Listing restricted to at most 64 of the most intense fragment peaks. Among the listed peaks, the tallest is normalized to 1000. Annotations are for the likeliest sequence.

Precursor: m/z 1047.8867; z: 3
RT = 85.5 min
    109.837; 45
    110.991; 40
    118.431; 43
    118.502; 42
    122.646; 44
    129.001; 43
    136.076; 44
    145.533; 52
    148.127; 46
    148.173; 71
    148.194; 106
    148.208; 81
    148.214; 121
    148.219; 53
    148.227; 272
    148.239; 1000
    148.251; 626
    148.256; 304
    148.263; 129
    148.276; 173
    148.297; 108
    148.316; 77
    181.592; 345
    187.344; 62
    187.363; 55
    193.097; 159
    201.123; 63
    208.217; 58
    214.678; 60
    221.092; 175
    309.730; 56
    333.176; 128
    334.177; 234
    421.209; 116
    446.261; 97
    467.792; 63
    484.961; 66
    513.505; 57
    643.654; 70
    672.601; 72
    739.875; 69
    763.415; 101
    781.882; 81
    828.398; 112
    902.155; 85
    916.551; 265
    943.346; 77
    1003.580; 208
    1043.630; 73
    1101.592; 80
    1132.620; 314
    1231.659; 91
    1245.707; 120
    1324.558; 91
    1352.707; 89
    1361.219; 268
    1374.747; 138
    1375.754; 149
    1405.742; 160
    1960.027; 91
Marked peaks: 333.176 y(3), 446.261 y(4), 916.551 y(8), 1003.580 y(9), 1132.620 y(10), 1245.707 y(11), 1374.747 y(12), 1361.219 y(24)^2, 221.092 b(2), 334.177 b(3), 421.209 b(4), 828.398 b(7), 1352.707 y(24)-NH3^2, 193.097 a(2), 763.415 int(PYFINK), 136.076 imm(Y), 1375.754 y(12) isotope
Peptide call: GYLSPYFINKPETGSIELESPFILLADK (fairly high)
Modifications: none
Formula: C148H225N31O44
Bond coverage: 11 of 27
Residues whose order the peaks leave open: G1-Y2, P5-F7, I8-I16, P21-L24, A26-K28

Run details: Enzyme: trypsin. Mass spectrometer: Orbitrap Eclipse.